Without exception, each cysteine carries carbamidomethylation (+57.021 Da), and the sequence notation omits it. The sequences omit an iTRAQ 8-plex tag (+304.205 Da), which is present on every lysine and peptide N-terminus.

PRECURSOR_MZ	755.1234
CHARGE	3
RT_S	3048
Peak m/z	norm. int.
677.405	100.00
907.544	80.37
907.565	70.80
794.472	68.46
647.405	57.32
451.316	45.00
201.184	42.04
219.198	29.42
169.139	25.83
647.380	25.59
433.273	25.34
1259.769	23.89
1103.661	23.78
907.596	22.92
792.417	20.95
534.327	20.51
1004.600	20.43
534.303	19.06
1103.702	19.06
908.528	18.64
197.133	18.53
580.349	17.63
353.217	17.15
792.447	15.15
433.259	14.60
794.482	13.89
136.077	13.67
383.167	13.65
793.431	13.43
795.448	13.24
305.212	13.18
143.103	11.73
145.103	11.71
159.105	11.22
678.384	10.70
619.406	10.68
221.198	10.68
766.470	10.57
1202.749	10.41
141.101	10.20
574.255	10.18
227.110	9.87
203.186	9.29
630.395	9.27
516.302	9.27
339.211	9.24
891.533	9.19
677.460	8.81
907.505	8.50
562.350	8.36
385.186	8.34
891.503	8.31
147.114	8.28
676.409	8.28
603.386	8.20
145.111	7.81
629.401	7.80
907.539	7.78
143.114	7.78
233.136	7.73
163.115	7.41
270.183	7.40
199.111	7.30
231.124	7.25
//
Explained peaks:
internal VGL 270.183
intact tag 305.212
y3++ 339.211
internal PVVG 353.217
b1 433.273
y1 451.316
b2-H2O 516.302
b2 534.327
y2-H2O 562.350
y2 580.349
a3 619.406
b3-H2O 629.401
b3 647.405
y3 677.405
y4 792.447
b4 794.472
y5 891.503
y14-NH3++ 907.539
b5 907.565
b6 1004.600
b7 1103.661
b8 1202.749
b9 1259.769
What it could be:
1. QTIFLPVVGLVDPEK: 99%
Modified residues: only the fixed ones
Elemental formula: C92[13C]14H175N23[15N]2O28
Matched intensity: 49%
Bond coverage: 14 of 14
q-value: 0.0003
Measured neutral mass: 2262.348 Da

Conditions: The sample was taken from Arachis hypogaea. iTRAQ-labelled peptides pooled, fractionated by high-pH (pH 9.8) reversed-phase HPLC on a Prominence system, fractions analysed on a TripleTOF 5600. Recorded for this sample: run type: fraction series; material: shell; extract: high-pH reversed-phase peptide fraction; itraq channels: mixed treatment conditions. Digestion was done with trypsin. Data acquired on TripleTOF 5600.